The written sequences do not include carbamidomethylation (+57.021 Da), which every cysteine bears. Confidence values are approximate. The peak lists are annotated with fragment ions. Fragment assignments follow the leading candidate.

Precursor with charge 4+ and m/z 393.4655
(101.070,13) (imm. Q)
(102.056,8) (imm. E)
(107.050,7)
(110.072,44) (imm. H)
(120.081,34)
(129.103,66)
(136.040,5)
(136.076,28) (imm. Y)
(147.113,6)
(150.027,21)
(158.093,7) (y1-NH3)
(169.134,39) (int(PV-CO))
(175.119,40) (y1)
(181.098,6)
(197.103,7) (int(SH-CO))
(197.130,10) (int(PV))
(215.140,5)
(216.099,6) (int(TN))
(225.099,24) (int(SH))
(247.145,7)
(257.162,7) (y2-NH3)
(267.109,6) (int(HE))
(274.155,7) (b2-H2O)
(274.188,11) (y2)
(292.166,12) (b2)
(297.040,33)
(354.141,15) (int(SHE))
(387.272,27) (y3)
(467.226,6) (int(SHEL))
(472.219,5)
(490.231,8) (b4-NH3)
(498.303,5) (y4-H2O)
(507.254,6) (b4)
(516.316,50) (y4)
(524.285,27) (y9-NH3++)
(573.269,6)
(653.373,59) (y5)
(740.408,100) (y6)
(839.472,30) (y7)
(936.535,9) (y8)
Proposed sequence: KYTNQPVSHELVR
Confidence: very strong, 99%
Modifications: none | Elemental formula: C69H111N21O21 | Mass error: +4.2 ppm | Intensity explained: 75% | Backbone bonds with an ion: 10 of 12 | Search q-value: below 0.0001 | Observed mass: 1569.833 Da

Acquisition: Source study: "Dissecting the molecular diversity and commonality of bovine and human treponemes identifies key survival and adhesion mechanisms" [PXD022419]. The digest was prepared with trypsin. Instrument = Q Exactive.